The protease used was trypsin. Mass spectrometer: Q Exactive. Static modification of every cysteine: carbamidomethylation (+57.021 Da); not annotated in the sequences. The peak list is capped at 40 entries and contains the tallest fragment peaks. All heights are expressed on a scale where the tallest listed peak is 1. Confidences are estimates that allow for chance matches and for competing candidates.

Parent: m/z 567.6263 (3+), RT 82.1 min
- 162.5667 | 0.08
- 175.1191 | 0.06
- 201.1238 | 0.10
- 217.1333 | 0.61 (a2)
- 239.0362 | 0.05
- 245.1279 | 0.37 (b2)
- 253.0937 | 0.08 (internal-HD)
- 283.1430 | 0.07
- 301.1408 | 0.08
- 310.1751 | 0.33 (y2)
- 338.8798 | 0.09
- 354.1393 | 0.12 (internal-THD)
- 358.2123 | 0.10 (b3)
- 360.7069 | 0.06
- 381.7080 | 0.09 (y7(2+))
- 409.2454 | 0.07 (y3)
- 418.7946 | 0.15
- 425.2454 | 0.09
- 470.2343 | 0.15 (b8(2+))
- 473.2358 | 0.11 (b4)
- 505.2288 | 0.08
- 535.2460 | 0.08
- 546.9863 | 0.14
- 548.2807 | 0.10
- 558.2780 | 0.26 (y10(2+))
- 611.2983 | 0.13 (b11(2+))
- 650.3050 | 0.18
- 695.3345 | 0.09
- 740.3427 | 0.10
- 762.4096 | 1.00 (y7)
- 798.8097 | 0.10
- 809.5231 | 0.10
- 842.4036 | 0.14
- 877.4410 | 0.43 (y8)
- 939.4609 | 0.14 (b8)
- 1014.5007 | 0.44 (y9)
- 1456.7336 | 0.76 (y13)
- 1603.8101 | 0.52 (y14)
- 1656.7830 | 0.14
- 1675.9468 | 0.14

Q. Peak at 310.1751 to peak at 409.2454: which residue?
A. Between the peaks lies a gap of 99.0703, matching valine (V), for which the residue mass is 99.0684.

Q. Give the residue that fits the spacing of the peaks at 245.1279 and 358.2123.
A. Delta = 113.0844; match: leucine or isoleucine (L/I) (residue mass 113.0841).

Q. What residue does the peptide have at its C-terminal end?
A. The residue is lysine (K).

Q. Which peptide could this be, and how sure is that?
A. PFLDITHDPNAAVYK 99%